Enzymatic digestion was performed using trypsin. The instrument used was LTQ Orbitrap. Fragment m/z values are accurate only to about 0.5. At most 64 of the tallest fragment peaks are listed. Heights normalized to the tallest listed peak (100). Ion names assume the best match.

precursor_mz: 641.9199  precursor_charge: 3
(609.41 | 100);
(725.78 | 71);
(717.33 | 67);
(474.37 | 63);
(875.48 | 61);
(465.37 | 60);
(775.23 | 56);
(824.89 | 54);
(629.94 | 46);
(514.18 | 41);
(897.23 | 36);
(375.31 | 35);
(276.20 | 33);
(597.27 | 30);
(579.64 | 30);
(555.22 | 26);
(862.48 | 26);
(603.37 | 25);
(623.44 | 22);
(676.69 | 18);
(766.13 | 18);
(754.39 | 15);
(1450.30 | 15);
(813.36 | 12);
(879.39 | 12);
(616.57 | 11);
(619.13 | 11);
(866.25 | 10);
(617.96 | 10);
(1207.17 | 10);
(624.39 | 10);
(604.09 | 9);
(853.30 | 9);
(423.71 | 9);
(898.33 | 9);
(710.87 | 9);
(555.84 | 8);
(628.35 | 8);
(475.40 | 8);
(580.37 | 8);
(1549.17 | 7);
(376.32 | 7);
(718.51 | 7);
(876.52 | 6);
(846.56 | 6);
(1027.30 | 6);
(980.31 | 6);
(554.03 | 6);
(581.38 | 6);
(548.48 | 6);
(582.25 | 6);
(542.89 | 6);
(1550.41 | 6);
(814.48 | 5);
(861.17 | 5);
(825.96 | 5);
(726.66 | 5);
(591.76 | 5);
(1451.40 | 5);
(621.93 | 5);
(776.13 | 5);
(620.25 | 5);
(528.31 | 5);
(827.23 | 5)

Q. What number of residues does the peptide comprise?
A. 15 amino acid residues.

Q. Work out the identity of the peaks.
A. 276.20 -> y2 +TR, 375.31 -> y3 +V, 474.37 -> y4 +V, 717.33 -> y5 +Y(+79.97), 846.56 -> y6 +E, 423.71 -> y6²⁺, 1027.30 -> y7 +T(+79.97), 514.18 -> y7²⁺, 579.64 -> y8²⁺ +M, 710.87 -> y10²⁺ +DF, 754.39 -> y11²⁺ +S, 862.48 -> y13²⁺ +SE, 619.13 -> b6, 897.23 -> b8 +FM, 1450.30 -> b11 +T(+79.97)EY(+79.97), 725.78 -> b11²⁺, 775.23 -> b12²⁺ +V, 824.89 -> b13²⁺ +V, 875.48 -> b14²⁺ +T, 465.37 -> y7-H3PO4²⁺, 813.36 -> y13-H3PO4²⁺, 853.30 -> y13-H2O²⁺, 879.39 -> b8-H2O, 980.31 -> b9-H3PO4, 555.22 -> b10-H3PO4²⁺, 676.69 -> b11-H3PO4²⁺, 866.25 -> b14-H2O²⁺, 604.09 -> b10²⁺ or y9-H3PO4²⁺, 766.13 -> b7 or b12-H2O²⁺, 609.41 -> prec-H3PO4³⁺, 376.32 -> y3+i, 475.40 -> y4+i, 620.25 -> b6+i, 718.51 -> y5+i, 898.33 -> b8+i

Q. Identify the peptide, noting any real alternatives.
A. VTSESDFMT(+79.97)EY(+79.97)VVTR
Confidence: firm, 99%

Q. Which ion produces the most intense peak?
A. The ion prec-H3PO4³⁺ accounts for m/z 609.41: the whole peptide after loss of phosphoric acid.

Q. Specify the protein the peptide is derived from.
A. Mitogen-activated protein kinase 6 (MPK6, Q39026), residues 213 to 227.

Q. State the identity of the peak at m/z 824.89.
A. mz=824.89; ion=b13²⁺; description=the first 13 residues (VTSESDFMTEYVV), charge 2+

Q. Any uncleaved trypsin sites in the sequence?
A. Zero.